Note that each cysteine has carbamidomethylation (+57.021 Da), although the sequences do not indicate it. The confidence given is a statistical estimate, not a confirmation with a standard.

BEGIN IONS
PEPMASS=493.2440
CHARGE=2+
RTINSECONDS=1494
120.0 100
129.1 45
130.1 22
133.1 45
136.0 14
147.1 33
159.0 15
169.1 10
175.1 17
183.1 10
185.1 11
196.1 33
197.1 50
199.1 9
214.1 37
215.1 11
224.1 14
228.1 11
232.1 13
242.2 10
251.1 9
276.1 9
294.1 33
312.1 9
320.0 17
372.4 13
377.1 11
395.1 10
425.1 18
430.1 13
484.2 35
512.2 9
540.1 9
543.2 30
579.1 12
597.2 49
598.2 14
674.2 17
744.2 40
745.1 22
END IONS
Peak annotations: y1 at 147.1; y2 at 294.1; y3 at 425.1; y4 at 540.1; y5 at 597.2; y6 at 744.2; b2 at 242.2; y1-H2O at 129.1; y2-H2O at 276.1; y5-H2O at 579.1; b2-H2O at 224.1; b6-H2O at 674.2; a2 at 214.1; precursor-H2O^2 at 484.2; imm F at 120.0; y5 M+1 at 598.2; y6 M+1 at 745.1
Top hit: QIFGDMFK
Certainty: high
Calculated mass: 984.4739 Da | Share of listed intensity explained: 56% | Bond coverage: 6 of 7 | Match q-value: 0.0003 | Organism: Drosophila melanogaster | Precursor neutral mass: 984.473 Da | Residues the ladder does not order: Q1-I2

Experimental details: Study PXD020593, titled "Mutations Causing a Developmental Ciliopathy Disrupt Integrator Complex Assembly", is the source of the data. Organisms in this study: Drosophila melanogaster and Homo sapiens. The digest was prepared with trypsin. Instrument = Orbitrap Fusion. Fragment tolerance: 0.5 m/z.